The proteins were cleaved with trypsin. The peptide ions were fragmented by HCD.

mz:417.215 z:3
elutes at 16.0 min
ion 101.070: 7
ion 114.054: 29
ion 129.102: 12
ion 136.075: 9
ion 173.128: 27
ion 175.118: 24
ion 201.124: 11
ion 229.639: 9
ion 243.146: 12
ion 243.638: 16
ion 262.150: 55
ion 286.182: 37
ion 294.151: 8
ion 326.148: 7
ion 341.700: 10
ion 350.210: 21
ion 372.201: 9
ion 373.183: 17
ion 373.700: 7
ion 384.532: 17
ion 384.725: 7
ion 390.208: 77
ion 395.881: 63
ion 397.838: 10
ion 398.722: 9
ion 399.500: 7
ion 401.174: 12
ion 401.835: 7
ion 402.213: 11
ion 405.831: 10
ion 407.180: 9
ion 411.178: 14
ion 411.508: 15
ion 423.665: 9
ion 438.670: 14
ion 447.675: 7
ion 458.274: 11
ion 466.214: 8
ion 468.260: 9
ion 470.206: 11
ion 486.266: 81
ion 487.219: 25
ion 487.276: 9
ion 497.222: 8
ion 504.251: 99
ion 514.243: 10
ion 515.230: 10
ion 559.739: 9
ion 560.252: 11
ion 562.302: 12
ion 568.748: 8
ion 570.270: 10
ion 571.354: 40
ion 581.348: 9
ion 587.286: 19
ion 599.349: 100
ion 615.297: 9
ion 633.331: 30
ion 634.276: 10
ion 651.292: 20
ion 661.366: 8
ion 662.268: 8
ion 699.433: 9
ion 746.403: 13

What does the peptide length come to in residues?
Peptide length = 10 residues.

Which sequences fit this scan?
IRESLM[Oxidation]NQSR
Assignment confidence: 0.99
Also possible: -

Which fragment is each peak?
y1 +R (175.118), y2 +S (262.150), y3 +Q (390.208), y4 +N (504.251), y5 +M[Oxidation] (651.292), y5²⁺ (326.148), b4 (486.266), b4²⁺ (243.638), b5 +L (599.349), b6²⁺ +M[Oxidation] (373.700), y3-H2O (372.201), y3-NH3 (373.183), y4-NH3 (487.219), y5-CH4SO (587.286), b4-H2O (468.260), b5-H2O (581.348), a4 (458.274), a5 (571.354), precursor-CH4SO³⁺ (395.881), internal-SL-CO (173.128), internal-SL (201.124), immonium Q (101.070)